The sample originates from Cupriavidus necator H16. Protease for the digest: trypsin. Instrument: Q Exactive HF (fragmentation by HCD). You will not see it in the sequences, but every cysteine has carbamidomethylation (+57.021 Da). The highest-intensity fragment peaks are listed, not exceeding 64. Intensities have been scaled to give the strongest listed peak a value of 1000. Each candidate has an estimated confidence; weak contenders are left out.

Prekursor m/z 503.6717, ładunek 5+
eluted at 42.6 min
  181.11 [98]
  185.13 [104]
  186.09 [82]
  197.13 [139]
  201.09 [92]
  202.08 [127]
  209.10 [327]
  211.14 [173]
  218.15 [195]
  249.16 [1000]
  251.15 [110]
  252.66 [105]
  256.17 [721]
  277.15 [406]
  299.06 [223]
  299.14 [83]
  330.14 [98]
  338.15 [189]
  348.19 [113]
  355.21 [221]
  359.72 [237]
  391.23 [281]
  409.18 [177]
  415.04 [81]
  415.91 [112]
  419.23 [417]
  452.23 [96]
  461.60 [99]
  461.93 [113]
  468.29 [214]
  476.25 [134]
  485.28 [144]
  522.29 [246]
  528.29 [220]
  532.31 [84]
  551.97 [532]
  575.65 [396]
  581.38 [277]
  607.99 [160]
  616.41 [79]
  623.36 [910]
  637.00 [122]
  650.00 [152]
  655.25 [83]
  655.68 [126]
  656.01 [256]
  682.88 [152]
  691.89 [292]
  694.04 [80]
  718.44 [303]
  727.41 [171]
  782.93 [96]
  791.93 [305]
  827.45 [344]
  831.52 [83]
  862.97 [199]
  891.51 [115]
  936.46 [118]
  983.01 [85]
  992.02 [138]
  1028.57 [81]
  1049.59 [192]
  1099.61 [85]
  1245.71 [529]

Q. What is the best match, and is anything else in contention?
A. AALYIGSNAAEAHPVSMLHLLHAK 0.99

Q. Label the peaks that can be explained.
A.
int. AH-CO 181.11
int. AL 185.13
int. NA 186.09
int. PV 197.13
int. AE 201.09
int. SN 202.08
int. AH 209.10
y2 218.15
int. LY-CO 249.16
int. LH 251.15
b3 256.17
int. LY 277.15
int. GSNA 330.14
int. EAH 338.15
int. ALY 348.19
y3 355.21
y6^2+ 359.72
a4 391.23
int. AEAH 409.18
y11^3+ 415.91
b4 419.23
y12^3+ 461.60
y12^3+ isotope 461.93
y4 468.29
y13^3+ 485.28
y14^3+ 528.29
b5 532.31
y15^3+ 551.97
y16^3+ 575.65
y5 581.38
y11^2+ 623.36
y12-H2O^2+ 682.88
y12^2+ 691.89
y6 718.44
y13^2+ 727.41
y14-H2O^2+ 782.93
y14^2+ 791.93
y15^2+ 827.45
y7 831.52
y16^2+ 862.97
y19-H2O^2+ 983.01
y19^2+ 992.02
y9 1049.59
y11 1245.71

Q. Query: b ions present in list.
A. b3, b4 and b5.